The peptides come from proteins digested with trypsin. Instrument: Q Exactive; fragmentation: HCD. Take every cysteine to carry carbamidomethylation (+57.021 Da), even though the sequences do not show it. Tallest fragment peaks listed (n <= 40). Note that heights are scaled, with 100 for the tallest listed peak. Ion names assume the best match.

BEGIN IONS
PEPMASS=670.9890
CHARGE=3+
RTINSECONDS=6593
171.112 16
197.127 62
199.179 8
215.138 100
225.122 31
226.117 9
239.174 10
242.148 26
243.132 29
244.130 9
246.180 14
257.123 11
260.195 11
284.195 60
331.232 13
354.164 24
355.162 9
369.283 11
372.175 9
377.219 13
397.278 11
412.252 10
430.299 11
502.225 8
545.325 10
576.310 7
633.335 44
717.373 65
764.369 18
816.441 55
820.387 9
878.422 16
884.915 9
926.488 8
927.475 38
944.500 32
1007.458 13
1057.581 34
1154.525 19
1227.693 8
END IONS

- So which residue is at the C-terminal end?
  The residue is lysine (K).

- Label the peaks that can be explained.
  215.14 -> a2, 225.12 -> b2-H2O, 243.13 -> b2, 246.18 -> y2, 257.12 -> int(GAQ), 354.16 -> b3-H2O, 372.18 -> b3, 377.22 -> y3, 576.31 -> y5, 633.34 -> y6, 764.37 -> y7, 820.39 -> y14++, 878.42 -> y8, 884.92 -> y15++, 1007.46 -> y9, 1154.53 -> y10

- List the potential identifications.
  EIELEDKFENMGAQMVK - secure

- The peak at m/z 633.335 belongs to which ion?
  The signal at m/z 633.335 corresponds to y6, namely the last 6 residues (GAQMVK), charge 1+.

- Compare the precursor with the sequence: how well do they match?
  Calculated m/z: 670.9885; error: +0.7 ppm.

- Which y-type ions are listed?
  y2, y3, y5, y6, y7, y8, y9, y10, y14 and y15.